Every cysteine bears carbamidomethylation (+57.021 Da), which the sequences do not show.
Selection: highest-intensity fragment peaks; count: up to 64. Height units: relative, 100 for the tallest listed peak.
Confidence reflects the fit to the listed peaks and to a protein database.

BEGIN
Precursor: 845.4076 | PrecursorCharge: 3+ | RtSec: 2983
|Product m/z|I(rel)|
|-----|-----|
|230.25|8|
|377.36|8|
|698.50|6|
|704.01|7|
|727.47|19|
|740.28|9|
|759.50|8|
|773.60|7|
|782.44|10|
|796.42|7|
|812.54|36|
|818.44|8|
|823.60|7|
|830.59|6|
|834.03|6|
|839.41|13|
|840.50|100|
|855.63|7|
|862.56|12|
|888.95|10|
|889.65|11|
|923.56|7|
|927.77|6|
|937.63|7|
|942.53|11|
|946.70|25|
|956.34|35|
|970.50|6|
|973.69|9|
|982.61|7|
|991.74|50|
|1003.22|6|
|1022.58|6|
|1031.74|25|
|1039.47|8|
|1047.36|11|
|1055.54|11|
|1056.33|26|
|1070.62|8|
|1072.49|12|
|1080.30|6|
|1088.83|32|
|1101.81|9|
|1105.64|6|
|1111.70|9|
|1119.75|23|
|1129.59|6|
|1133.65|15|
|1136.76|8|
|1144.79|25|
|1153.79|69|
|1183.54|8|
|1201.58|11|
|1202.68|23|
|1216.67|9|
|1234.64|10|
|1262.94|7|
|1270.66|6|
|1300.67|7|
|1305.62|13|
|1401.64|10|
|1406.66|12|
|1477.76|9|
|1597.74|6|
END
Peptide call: RLNDNGGLPPVTVETEENHESNL (90%)
PTMs: none | Theoretical neutral mass: 2533.2045 Da | Precursor mass error: -1.4 ppm | Bonds covered: 9 of 22 | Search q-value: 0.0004 | From protein: Neuronal-specific septin-3 isoform X1 (SEPTIN3, A0ABM5GF35) | Residues the ladder does not order: R1-G7, P10-V11, E16-E20, S21-L23
Fragment annotation:
| m/z | ion |
|---|---|
| 727.47 | b7+ |
| 773.60 | b15-H2O++ |
| 782.44 | b15++ |
| 812.54 | a8+ |
| 823.60 | b8-NH3+ |
| 840.50 | b8+ |
| 937.63 | b9+ |
| 1055.54 | y9-NH3+ |
| 1072.49 | y9+ |
| 1101.81 | b20++ |
| 1133.65 | b11+ |
| 1183.54 | y10-H2O+ |
| 1201.58 | y10+ |
| 1216.67 | b12-H2O+ |
| 1234.64 | b12+ |
| 1300.67 | y11+ |
| 1401.64 | y12+ |
| 1597.74 | y14+ |

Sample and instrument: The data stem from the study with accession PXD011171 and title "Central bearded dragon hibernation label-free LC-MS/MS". The sample was sourced from Pogona vitticeps. enzyme=trypsin. For these measurements the instrument was Orbitrap Fusion Lumos. The fragment scans are low resolution (about ±0.5 m/z).